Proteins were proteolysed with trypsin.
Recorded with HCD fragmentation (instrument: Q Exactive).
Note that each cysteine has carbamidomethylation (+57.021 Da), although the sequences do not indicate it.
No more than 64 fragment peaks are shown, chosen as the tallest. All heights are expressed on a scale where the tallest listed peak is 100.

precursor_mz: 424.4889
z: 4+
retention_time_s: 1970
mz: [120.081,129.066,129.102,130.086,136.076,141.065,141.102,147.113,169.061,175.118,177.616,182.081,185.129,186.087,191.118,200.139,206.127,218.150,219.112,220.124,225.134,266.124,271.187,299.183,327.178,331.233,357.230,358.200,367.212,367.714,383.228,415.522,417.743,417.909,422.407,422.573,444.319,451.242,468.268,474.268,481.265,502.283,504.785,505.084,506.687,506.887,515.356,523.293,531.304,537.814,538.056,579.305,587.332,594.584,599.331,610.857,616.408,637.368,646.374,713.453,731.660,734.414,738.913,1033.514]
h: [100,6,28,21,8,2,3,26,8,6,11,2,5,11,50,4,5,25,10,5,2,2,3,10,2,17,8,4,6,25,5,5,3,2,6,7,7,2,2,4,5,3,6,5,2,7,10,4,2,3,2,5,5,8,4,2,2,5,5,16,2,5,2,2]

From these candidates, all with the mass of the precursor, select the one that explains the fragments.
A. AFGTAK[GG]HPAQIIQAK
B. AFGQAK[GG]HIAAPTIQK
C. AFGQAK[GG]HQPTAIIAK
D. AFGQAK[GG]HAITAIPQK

Best fit: C
Tally of matched b and y ions: 4 for A, 6 for B, 12 for C and 6 for D.

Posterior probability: 0.99
Assignments: y1 147.113 | y2 218.150 | y3 331.233 | y4 444.319 | y5 515.356 | y6 616.408 | y7 713.453 | y7^2 357.230 | y10^2 610.857 | y11^2 646.374 | y13^2 738.913 | b2 219.112 | y1-18 129.102 | y1-17 130.086 | y2-18 200.139 | y11-18^2 637.368 | a2 191.118 | int(AI) 185.129 | int(GQ) 186.087 | int(HQ) 266.124 | int(PTAI) 383.228 | int(AK[GG]H) 451.242 | imm. F 120.081